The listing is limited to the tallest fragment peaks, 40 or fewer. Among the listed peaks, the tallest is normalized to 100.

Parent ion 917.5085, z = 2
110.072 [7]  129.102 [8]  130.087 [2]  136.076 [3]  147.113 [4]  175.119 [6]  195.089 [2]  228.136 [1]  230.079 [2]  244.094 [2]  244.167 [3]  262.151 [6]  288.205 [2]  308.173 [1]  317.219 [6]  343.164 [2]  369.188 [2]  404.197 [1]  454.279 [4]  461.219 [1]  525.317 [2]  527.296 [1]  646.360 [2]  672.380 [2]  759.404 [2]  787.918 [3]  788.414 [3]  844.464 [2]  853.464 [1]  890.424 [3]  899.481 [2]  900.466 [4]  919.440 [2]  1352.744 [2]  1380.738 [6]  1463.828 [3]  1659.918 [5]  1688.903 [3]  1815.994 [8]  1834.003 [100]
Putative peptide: AIADRVHGLAGTFAHGLK
Posterior probability: 90%
Mods: none
Intensity explained: 71%
Cleavages seen: 8 of 17
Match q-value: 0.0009
Protein's organism: Brachypodium distachyon
Neutral mass: 1833.002 Da
Residues the ladder does not order: A1-D4, V6-T12
Identified fragments: immonium H = 110.072; y1-H2O = 129.102; y1-NH3 = 130.087; y1 = 147.113; HGL internal = 308.173; y3 = 317.219; y4 = 454.279; y5 = 525.317; b5 = 527.296; y6 = 672.380; b15^2 = 759.404; b16^2 = 787.918; b16^2 iso1 = 788.414; b17^2 = 844.464; a14 = 1352.744; b14 = 1380.738; y14 = 1463.828; p = 1834.003

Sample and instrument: Source organism: Brachypodium distachyon. Sample details: material: leaf; health: healthy; extract: co-immunoprecipitation eluate, in-gel trypsin digest. Digest: trypsin. Source instrument: Q Exactive HF. Where isotope peaks gave a fragment's charge, it was converted to its singly charged m/z.